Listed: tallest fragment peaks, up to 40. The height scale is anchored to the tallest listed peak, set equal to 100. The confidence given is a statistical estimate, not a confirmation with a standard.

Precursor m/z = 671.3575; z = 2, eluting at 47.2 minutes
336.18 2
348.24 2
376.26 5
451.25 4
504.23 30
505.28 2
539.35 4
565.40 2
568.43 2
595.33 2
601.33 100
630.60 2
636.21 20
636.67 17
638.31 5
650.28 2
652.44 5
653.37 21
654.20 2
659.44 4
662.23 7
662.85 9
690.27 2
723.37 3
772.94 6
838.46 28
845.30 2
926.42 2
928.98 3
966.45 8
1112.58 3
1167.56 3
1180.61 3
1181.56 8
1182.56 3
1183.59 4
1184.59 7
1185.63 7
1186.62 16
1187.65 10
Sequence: (tmtpro)-AYIADSAGNR (99%)
Chemical formula: C51[13C]7H93N15[15N]2O19 | Precursor error: -0.4 ppm | Matched intensity: 25% | Protein's organism: Streptomyces formicae | Precursor neutral mass: 1340.700 Da | Cleavage: one end was not made by the enzyme | Residues whose order the peaks leave open: S6-N9
Annotated peaks: {"y5": 504.23, "y7": 690.27, "y9": 966.45, "b1": 376.26, "b2": 539.35, "b3": 652.44, "b4": 723.37, "b5": 838.46, "b9": 1167.56, "a1": 348.24, "y5 13C": 505.28}

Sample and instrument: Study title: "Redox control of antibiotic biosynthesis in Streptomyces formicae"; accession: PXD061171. The sample derives from Streptomyces formicae. Sample details: material: whole-cell biomass; medium: SFM agar; time: 5 days growth. The digesting enzyme was trypsin. Fragmentation: CID; instrument: Orbitrap Eclipse. MS2 resolution: low (0.5 m/z tolerance).